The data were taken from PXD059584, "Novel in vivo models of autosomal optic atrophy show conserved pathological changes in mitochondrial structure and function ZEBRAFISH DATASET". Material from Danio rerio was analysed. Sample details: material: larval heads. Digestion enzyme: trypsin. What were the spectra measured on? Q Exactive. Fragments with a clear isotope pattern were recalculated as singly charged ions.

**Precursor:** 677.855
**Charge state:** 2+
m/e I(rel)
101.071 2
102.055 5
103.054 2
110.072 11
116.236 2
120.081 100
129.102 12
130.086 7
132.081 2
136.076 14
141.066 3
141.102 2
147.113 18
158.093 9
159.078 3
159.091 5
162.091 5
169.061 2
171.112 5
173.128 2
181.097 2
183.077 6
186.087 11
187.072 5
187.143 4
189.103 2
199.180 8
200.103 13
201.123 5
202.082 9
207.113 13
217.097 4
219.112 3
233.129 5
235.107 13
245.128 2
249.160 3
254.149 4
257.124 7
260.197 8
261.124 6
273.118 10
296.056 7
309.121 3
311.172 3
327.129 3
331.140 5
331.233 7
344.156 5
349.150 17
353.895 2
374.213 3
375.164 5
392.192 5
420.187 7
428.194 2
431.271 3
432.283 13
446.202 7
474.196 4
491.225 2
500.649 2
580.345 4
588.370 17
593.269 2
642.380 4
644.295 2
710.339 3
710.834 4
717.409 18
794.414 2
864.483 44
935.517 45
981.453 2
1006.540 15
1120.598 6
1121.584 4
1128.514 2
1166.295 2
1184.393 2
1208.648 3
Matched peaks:
- y1, 147.113
- y2, 260.197
- y3, 331.233
- y4, 432.283
- y6, 588.370
- y7, 717.409
- y8, 864.483
- y9, 935.517
- y11, 1120.598
- b2, 235.107
- b3, 349.150
- b4, 420.187
- b5, 491.225
- y1-H2O, 129.102
- y1-NH3, 130.086
- b2-H2O, 217.097
- b3-H2O, 331.140
- b5-NH3, 474.196
- a2, 207.113
- a4, 392.192
- internal-NA-CO, 158.093
- internal-EG-CO, 159.078
- internal-EG-H2O, 169.061
- internal-VT-CO, 173.128
- internal-NA, 186.087
- internal-EG, 187.072
- internal-VT, 201.123
- internal-SN, 202.082
- internal-AF, 219.112
- internal-NAA, 257.124
- internal-SNA, 273.118
- internal-SNAA, 344.156
- imm(E), 102.055
- imm(F), 120.081
Candidate sequences:
  FSNAAFEGVTALK 99%
Mods: none
Bonds covered: 10 of 12
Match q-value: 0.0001
From protein: Chad (chad, Q7SYE5)
Organism: Danio rerio